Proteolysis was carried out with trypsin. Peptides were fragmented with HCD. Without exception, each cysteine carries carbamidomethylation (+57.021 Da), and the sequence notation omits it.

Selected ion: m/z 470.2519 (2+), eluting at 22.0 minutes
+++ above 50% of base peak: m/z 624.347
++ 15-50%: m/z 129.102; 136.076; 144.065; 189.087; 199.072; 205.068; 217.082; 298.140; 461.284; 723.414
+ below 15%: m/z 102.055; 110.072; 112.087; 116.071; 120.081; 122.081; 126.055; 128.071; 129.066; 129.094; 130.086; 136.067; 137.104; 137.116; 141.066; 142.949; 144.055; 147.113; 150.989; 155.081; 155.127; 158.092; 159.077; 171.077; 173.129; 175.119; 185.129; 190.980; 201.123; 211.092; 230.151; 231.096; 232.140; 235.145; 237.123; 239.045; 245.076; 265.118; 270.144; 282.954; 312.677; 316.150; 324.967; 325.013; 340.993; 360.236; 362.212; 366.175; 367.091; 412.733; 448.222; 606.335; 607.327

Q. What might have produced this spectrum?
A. DTVYTKGR
ID confidence: 99%
Alternatives: -

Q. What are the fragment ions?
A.
imm. R-NH3 112.087
imm. Y 136.076
y(1)-NH3+ 158.092
int TV-CO 173.129
y(1)+ 175.119
a(2)+ 189.087
b(2)-H2O+ 199.072
int TV 201.123
b(2)+ 217.082
int TK 230.151
y(2)+ 232.140
int YT-CO 237.123
int YT 265.118
b(3)-H2O+ 298.140
y(5)++ 312.677
b(3)+ 316.150
y(3)+ 360.236
y(6)++ 362.212
y(7)++ 412.733
y(4)+ 461.284
y(5)-H2O+ 606.335
y(5)+ 624.347
y(6)+ 723.414

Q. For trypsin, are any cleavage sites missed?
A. Missed sites: 1, after K6.